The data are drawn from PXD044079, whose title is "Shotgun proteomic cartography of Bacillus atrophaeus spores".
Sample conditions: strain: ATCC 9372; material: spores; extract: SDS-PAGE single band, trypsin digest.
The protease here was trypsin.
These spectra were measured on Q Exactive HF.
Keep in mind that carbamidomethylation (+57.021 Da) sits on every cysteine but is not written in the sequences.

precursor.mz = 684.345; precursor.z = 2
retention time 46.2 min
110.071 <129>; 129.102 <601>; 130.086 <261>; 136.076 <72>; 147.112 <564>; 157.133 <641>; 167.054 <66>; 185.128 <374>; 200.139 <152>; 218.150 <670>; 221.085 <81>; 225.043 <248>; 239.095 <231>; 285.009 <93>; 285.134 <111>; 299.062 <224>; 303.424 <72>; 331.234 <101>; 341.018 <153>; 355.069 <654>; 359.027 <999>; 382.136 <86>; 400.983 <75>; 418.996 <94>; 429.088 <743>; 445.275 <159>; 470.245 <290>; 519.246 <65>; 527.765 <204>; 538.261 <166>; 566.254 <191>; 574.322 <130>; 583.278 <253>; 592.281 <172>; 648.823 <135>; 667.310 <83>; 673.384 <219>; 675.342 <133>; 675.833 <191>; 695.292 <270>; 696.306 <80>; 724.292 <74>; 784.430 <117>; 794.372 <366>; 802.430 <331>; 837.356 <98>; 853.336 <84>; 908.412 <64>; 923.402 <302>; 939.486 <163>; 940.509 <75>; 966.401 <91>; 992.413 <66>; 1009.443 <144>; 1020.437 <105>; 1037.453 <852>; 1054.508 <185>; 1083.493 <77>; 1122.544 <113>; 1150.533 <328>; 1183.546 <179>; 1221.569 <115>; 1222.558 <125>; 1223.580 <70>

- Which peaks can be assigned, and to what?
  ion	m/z
y1 +K	147.112
y2 +A	218.150
y3 +I	331.234
y4 +N	445.275
y5 +E	574.322
y6 +V	673.384
y7 +E	802.430
y8 +H	939.486
y8++	470.245
y9 +D	1054.508
y9++	527.765
y10 +E	1183.546
y10++	592.281
y11++ +L	648.823
b2 +AL	185.128
b5 +EDH	566.254
b6 +E	695.292
b7 +V	794.372
b8 +E	923.402
b9 +N	1037.453
b10 +I	1150.533
b11 +A	1221.569
y1-H2O	129.102
y1-NH3	130.086
y2-H2O	200.139
y7-H2O	784.430
y9-NH3++	519.246
y10-H2O++	583.278
b9-NH3	1020.437
a2	157.133
a5	538.261
a10	1122.544
prec-H2O++	675.342
prec-NH3++	675.833
int. EDH	382.136
H immonium	110.071

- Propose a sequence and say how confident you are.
  ALEDHEVENIAK, 0.99

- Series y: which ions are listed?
  y1, y2, y3, y4, y5, y6, y7, y8, y9, y10 and y11.

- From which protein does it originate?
  NADH-dependent flavin oxidoreductase (BATR1942_10410, A0ABN3ZAP5), residues 138 to 149.